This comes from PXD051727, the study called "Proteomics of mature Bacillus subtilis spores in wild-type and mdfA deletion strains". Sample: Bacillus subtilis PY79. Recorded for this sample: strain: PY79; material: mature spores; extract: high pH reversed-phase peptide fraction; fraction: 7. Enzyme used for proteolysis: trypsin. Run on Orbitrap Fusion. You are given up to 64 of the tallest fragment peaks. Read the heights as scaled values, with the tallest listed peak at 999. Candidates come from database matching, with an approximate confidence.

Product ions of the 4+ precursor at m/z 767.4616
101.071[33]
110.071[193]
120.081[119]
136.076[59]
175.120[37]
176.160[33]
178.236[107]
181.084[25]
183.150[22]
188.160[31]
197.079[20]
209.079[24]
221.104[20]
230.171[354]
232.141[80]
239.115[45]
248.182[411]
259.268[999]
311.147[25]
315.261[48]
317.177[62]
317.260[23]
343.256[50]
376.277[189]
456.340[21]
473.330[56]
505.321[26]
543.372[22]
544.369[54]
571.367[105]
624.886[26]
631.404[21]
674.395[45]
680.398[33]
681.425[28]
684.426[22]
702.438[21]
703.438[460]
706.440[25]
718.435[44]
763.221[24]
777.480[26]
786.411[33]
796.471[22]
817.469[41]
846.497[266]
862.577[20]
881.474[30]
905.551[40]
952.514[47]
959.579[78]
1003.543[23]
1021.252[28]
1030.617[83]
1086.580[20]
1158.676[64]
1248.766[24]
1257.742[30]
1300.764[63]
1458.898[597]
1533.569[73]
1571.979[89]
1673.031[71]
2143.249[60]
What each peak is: 376.277 is y1+ +K[TMT6plex] | 505.321 is y2+ +E | 862.577 is y3+ +K[TMT6plex] | 1248.766 is y7+ | 624.886 is y7++ | 681.425 is y8++ +L | 1458.898 is y9+ +P | 1571.979 is y10+ +L | 1673.031 is y11+ +T | 905.551 is y12++ +H | 343.256 is b1+ +[TMT6plex]-I | 456.340 is b2+ +I | 571.367 is b3+ +D | 718.435 is b4+ +F | 846.497 is b5+ +Q | 959.579 is b6+ +I | 1030.617 is b7+ +A | 1158.676 is b8+ +Q | 1257.742 is b9+ +V | 315.261 is a1+ | 543.372 is a3+ | 101.071 is immonium Q | 110.071 is immonium H | 120.081 is immonium F | 230.171 is intact tag
Peptide call: [TMT6plex]-IIDFQIAQVHTLPLGSELK[TMT6plex]EK[TMT6plex]
Probability: 0.99
Mods: a TMT 6/10/11-plex tag on the N-terminus, a TMT 6/10/11-plex tag on K19 and a TMT 6/10/11-plex tag on K21 | Precursor error: +2.5 ppm | Intensity explained: 45% | Source protein: Uncharacterized protein YlqD (ylqD, O31739) | Position in protein: 72-92 | Order taken from the database: G15-L18
Apparently also in the isolation window: [TMT6plex]-FGFVSNAM[Oxidation]SLWDASPAK[TMT6plex]/3 at m/z 768.07, with 544.369 is y3+ | 631.404 is y4+ | 680.398 is b4+ | 702.438 is y5+ | 817.469 is y6+ | 881.474 is b6+ | 952.514 is b7+ | 1003.543 is y7+